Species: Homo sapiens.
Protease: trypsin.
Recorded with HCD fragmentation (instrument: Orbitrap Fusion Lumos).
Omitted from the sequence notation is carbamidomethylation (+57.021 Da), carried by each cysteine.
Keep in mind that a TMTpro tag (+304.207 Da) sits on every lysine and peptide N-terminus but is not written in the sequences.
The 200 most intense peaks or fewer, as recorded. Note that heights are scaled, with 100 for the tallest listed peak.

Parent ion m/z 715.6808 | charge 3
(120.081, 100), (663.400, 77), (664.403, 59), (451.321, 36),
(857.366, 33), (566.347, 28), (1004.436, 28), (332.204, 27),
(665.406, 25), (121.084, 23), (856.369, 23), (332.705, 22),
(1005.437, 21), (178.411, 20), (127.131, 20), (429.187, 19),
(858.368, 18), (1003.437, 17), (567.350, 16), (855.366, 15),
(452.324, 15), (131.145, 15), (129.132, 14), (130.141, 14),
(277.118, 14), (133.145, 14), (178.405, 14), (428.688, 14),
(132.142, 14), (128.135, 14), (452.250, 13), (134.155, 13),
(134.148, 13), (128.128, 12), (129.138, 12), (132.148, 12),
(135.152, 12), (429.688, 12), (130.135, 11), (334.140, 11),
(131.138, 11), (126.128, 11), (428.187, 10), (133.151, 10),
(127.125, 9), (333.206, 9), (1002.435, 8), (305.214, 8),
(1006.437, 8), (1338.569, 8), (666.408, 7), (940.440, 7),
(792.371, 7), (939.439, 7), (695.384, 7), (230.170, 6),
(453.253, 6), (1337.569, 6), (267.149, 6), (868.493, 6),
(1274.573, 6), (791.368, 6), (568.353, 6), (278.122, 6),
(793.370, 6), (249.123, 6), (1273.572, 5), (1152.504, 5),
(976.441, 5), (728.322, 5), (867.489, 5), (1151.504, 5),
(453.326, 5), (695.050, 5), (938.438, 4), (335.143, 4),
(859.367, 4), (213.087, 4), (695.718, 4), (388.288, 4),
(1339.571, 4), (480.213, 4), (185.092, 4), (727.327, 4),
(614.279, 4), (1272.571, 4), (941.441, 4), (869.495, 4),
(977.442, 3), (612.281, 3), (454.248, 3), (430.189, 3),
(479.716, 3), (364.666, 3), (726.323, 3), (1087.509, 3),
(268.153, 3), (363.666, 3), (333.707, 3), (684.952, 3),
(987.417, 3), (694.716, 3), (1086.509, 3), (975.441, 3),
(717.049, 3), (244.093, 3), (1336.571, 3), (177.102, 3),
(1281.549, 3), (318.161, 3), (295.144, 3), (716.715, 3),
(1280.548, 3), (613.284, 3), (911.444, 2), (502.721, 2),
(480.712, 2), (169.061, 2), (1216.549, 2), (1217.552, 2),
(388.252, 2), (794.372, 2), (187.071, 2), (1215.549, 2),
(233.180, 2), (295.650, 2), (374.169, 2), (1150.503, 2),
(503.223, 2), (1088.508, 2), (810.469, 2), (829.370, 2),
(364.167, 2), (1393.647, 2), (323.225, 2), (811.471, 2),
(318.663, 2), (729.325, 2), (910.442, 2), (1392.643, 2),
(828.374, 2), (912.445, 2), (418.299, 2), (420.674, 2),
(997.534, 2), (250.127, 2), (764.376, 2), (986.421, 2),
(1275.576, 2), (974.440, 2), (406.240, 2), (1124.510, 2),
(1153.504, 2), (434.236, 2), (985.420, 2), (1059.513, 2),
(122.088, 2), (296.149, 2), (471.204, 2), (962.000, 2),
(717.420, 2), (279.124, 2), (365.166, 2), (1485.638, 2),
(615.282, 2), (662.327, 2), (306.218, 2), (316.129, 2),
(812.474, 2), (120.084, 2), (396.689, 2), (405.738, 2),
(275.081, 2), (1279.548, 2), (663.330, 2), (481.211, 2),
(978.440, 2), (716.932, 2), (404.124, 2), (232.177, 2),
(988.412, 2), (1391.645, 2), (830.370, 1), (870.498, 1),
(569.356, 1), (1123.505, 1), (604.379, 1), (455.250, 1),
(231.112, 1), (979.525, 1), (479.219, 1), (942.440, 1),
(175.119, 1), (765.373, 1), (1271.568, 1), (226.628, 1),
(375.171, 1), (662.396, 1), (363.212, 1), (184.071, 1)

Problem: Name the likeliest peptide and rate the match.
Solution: M(+15.99)CNEFFEGFPDK
ID confidence: firm, 99%

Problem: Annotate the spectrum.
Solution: 120.081 immonium F, 121.084 immonium F 13C, 122.088 immonium F 13C2, 126.128 reporter ion, 127.125 reporter ion, 127.131 reporter ion, 128.128 reporter ion, 128.135 reporter ion, 129.132 reporter ion, 129.138 reporter ion, 130.135 reporter ion, 130.141 reporter ion, 131.138 reporter ion, 131.145 reporter ion, 132.142 reporter ion, 132.148 reporter ion, 133.145 reporter ion, 133.151 reporter ion, 134.148 reporter ion, 134.155 reporter ion, 135.152 reporter ion, 169.061 int. EG-H2O, 185.092 int. PD-CO, 187.071 int. EG, 213.087 int. PD, 244.093 int. NE, 249.123 int. EF-CO, 250.127 int. EF-CO 13C, 267.149 int. FF-CO, 275.081 int. CN, 277.118 int. EF, 278.122 int. EF 13C, 279.124 int. EF 13C2, 295.144 int. FF, 305.214 whole tag, 306.218 whole tag 13C, 316.129 int. FEG-H2O, 332.204 y3++, 332.705 y3++ 13C, 333.206 y3++ 13C2, 333.707 y3++ 13C3, 334.140 int. FEG, 335.143 int. FEG 13C, 404.124 int. CNE, 405.738 y4++, 451.321 y1, 452.250 b1, 452.324 y1 13C, 453.253 b1 13C, 453.326 y1 13C2, 481.211 int. FFEG, 566.347 y2, 567.350 y2 13C, 568.353 y2 13C2, 569.356 y2 13C3, 612.281 b2, 613.284 b2 13C, 662.327 b3-CH4SO, 663.400 y3, 664.403 y3 13C, 665.406 y3 13C2, 666.408 y3 13C3, 726.323 b3, 791.368 b4-CH4SO, 810.469 y4, 811.471 y4 13C, 812.474 y4 13C2, 855.366 b4, 867.489 y5, 938.438 b5-CH4SO, 974.440 a5, 1002.435 b5, 1271.568 b8-CH4SO